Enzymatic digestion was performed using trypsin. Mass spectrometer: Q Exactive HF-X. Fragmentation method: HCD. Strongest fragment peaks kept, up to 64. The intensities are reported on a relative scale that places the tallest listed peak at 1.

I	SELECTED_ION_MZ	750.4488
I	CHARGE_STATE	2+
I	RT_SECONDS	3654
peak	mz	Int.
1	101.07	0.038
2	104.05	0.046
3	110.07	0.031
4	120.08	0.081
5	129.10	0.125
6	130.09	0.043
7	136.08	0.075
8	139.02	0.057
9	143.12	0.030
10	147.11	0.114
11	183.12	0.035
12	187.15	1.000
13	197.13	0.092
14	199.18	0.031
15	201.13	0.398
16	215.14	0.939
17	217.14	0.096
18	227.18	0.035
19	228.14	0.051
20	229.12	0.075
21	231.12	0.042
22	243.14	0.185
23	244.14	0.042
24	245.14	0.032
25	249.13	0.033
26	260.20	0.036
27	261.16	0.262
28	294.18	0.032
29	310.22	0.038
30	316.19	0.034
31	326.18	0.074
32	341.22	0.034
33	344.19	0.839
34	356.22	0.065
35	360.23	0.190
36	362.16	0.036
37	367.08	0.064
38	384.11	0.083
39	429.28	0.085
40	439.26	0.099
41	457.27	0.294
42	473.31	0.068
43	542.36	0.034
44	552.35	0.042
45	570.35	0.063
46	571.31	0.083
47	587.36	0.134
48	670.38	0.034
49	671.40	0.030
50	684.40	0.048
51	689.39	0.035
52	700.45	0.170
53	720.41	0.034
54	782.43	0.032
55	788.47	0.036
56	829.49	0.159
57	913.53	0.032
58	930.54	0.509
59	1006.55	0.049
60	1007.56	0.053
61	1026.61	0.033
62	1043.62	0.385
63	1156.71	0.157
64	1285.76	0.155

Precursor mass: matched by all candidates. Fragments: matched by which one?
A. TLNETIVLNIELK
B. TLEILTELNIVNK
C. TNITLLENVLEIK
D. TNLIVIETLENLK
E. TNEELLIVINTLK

Option B: TLEILTELNIVNK.

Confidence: secure, 99%
Identified fragments: 147.11 y1+; 261.16 y2+; 360.23 y3+; 473.31 y4+; 587.36 y5+; 700.45 y6+; 829.49 y7+; 930.54 y8+; 1043.62 y9+; 1156.71 y10+; 1285.76 y11+; 215.14 b2+; 344.19 b3+; 457.27 b4+; 570.35 b5+; 913.53 b8+; 129.10 y1-H2O+; 130.09 y1-NH3+; 197.13 b2-H2O+; 326.18 b3-H2O+; 439.26 b4-H2O+; 552.35 b5-H2O+; 782.43 b7-H2O+; 187.15 a2+; 316.19 a3+; 429.28 a4+; 542.36 a5+; 199.18 int. IL-CO; 227.18 int. IL; 228.14 int. LN; 243.14 int. LE; 341.22 int. LNI; 356.22 int. LEI